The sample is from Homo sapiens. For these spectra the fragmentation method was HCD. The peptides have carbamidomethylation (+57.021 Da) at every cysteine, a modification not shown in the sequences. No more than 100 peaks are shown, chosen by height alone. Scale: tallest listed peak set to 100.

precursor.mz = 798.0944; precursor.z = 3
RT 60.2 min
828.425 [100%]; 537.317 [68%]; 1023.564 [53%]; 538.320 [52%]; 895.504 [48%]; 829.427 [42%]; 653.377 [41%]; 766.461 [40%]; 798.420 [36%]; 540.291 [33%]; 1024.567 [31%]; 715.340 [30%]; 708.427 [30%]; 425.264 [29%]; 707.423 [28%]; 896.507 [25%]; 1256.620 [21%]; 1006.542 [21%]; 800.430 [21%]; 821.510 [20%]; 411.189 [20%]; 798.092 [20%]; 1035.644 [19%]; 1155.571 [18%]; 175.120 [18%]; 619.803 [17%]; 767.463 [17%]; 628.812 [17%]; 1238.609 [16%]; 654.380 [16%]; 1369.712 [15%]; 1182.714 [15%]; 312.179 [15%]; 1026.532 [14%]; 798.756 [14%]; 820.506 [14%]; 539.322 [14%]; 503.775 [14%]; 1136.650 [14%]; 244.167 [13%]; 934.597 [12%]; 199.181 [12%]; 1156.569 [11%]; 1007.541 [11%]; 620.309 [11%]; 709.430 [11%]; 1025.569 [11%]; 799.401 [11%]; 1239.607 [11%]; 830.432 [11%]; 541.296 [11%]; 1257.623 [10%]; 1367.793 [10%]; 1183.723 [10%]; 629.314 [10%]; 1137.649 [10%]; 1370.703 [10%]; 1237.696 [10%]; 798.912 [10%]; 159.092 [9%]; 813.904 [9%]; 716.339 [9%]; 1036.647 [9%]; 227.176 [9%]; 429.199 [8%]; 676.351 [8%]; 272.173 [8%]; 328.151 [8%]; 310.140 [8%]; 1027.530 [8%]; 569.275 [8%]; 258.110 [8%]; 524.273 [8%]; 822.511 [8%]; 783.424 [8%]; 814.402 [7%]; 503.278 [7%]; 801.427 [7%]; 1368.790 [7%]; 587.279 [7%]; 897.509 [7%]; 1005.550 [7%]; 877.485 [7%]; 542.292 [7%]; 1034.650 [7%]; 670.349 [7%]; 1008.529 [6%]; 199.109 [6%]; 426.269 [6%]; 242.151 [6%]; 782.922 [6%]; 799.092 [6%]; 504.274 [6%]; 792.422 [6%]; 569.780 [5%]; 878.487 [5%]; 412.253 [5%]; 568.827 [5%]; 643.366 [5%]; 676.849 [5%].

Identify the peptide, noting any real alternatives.
[Carbamyl]-MGQKVQLPTETLQELLDLHR (0.90)

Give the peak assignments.
- y1, 175.120
- y2, 312.179
- y3, 425.264
- y4, 540.291
- y5, 653.377
- y6, 766.461
- y7, 895.504
- y8, 1023.564
- y9, 1136.650
- y9^2, 568.827
- y10, 1237.696
- y13^2, 782.922
- b9, 1026.532
- b10, 1155.571
- b11, 1256.620
- b11^2, 628.812
- b12, 1369.712
- b14^2, 813.904
- y7-H2O, 877.485
- y8-H2O, 1005.550
- y8-NH3, 1006.542
- y8-H2O^2, 503.278
- y8-NH3^2, 503.775
- b9-H2O, 1008.529
- b11-H2O, 1238.609
- b11-H2O^2, 619.803
- b12-H2O^2, 676.351
- parent-NH3^3, 792.422
- parent^3, 798.092
- int PT, 199.109
- int LL-CO, 199.181
- int LL, 227.176
- int QL, 242.151
- int QE, 258.110
- int PTE-H2O, 310.140
- int PTE, 328.151
- int PTET, 429.199
- y3 13C, 426.269
- y8-NH3^2 13C, 504.274
- y4 13C, 541.296
- b11-H2O^2 13C, 620.309
- b11^2 13C, 629.314
- y5 13C, 654.380
- b12-H2O^2 13C, 676.849
- y6 13C, 767.463
- y13^2 13C, 783.424
- parent^3 13C, 798.420
- parent^3 13C2, 798.756
- parent^3 13C3, 799.092
- b14^2 13C, 814.402
- y7-H2O 13C, 878.487
- y7 13C, 896.507
- y7 13C2, 897.509
- y8-NH3 13C, 1007.541
- y8 13C, 1024.567
- y8 13C2, 1025.569
- b9 13C, 1027.530
- y9 13C, 1137.649
- b10 13C, 1156.569
- b11-H2O 13C, 1239.607
- b11 13C, 1257.623

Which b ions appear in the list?
b9, b10, b11, b12 and b14.